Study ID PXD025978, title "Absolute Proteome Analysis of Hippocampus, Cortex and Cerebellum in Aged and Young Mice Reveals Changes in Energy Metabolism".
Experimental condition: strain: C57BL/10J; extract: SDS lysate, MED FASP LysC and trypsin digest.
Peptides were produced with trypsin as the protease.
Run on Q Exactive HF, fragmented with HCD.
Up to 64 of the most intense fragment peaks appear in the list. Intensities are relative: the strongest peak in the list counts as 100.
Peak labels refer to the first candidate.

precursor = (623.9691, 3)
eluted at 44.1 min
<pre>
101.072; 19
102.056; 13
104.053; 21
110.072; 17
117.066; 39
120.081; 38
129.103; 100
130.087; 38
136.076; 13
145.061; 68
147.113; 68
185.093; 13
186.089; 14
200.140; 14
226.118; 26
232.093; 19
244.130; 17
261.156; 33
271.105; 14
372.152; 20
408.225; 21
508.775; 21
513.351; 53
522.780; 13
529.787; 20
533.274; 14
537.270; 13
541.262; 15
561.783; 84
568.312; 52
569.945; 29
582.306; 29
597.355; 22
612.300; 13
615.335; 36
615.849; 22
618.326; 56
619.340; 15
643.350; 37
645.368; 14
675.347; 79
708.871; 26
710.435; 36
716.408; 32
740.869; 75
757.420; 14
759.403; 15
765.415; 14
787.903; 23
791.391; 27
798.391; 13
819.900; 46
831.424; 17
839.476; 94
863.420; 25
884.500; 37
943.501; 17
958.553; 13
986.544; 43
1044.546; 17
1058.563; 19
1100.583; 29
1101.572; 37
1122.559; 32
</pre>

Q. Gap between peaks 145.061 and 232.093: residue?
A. The match is serine (S): gap 87.032, residue mass 87.032.

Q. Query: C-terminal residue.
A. The residue is lysine (K).

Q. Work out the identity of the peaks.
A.
ion	m/z
y1 +K	147.11
y9²⁺	533.27
y10 +G	1122.56
y10²⁺	561.78
y11²⁺ +L	618.33
y12²⁺ +N	675.35
y13²⁺ +M	740.87
y14²⁺ +T	791.39
y15²⁺ +G	819.90
y16²⁺ +S	863.42
b2 +SG	145.06
b3 +S	232.09
y1-H2O	129.10
y1-NH3	130.09
y5-CH4SO	643.35
y10-CH4SO	1058.56
y10-CH4SO²⁺	529.79
y13-CH4SO²⁺	708.87
y15-CH4SO²⁺	787.90
y16-CH4SO²⁺	831.42
b4-H2O	271.11
b5-H2O	372.15
a2	117.07
immonium Q	101.07
immonium E	102.06
immonium M	104.05

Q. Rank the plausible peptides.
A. SGSGTMNLGGSLTRQM[Oxidation]EK
Confidence: 99%

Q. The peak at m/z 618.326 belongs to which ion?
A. You are looking at y11²⁺ at m/z 618.326, which corresponds to the last 11 residues (LGGSLTRQMEK), charge 2+.